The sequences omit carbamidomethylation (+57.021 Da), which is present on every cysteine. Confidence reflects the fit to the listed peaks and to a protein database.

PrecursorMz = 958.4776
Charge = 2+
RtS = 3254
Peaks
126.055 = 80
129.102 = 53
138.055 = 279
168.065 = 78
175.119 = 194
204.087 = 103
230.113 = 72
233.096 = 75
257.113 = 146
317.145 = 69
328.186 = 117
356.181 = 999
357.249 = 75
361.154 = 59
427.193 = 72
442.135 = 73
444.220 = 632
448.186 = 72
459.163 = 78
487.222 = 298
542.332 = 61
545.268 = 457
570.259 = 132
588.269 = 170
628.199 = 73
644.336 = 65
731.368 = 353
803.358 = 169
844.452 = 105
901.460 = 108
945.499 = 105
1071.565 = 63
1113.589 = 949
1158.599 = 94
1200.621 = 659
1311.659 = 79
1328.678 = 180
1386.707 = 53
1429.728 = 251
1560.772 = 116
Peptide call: (fo)-DIVMTQSPATLSVTPGDR
Confidence in the match: 90%
Lower-ranked matches: none found
Formula: C80H134N22O30S | Precursor mass error: +2.6 ppm | Intensity explained: 84% | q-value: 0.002
Fragment assignments: 356.181 -> b3 | 1113.589 -> y11 | 1200.621 -> y12 | 444.220 -> y4 | 545.268 -> y5 | 731.368 -> y7 | 487.222 -> b4 | 1429.728 -> y14 | 175.119 -> y1 | 1328.678 -> y13 | 588.269 -> b5 | 803.358 -> b7 | 257.113 -> b2 | 570.259 -> b5-H2O | 328.186 -> a3 | 1560.772 -> y15 | 945.499 -> y9 | 844.452 -> y8 | 1311.659 -> y13-NH3 | 233.096 -> internal MT | 448.186 -> internal MTQS | 427.193 -> y4-NH3 | 230.113 -> internal TQ | 317.145 -> internal TQS | 644.336 -> y6 | 361.154 -> internal MTQ

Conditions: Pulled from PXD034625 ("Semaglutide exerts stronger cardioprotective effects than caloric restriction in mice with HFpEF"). The sample is from Mus musculus. Sample details: material: blood plasma. Protease for the digest: trypsin. These are HCD spectra.